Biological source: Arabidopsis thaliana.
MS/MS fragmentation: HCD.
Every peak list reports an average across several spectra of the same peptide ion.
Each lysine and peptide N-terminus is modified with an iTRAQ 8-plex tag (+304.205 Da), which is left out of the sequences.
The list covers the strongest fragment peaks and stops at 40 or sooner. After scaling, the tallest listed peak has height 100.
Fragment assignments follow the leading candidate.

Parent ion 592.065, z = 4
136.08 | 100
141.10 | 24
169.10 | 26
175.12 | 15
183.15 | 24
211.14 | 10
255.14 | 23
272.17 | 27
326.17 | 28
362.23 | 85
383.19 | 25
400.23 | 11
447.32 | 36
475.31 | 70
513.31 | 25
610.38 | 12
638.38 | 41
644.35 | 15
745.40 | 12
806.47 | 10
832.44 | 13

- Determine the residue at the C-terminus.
  Arginine, i.e. R.

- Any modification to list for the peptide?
  No reportable modification.

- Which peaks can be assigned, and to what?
  y1 at 175.12 | y2 at 272.17 | y3 at 400.23 | y4 at 513.31 | y5 at 644.35 | y6 at 745.40 | y7 at 832.44 | b1 at 362.23 | b2 at 475.31 | b3 at 638.38 | b5 at 806.47 | y2-NH3 at 255.14 | a2 at 447.32 | a3 at 610.38 | PA-CO internal at 141.10 | PA internal at 169.10 | PL-CO internal at 183.15 | PL internal at 211.14 | DPL internal at 326.17 | PAVD internal at 383.19 | Y immonium at 136.08

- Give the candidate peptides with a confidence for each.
  #1 GIYPAVDPLDSTSTMLQPR (prob. 99%)

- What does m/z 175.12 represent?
  That peak, m/z 175.12, is y1: the last residue (R), charge 1+.

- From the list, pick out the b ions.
  b1, b2, b3 and b5.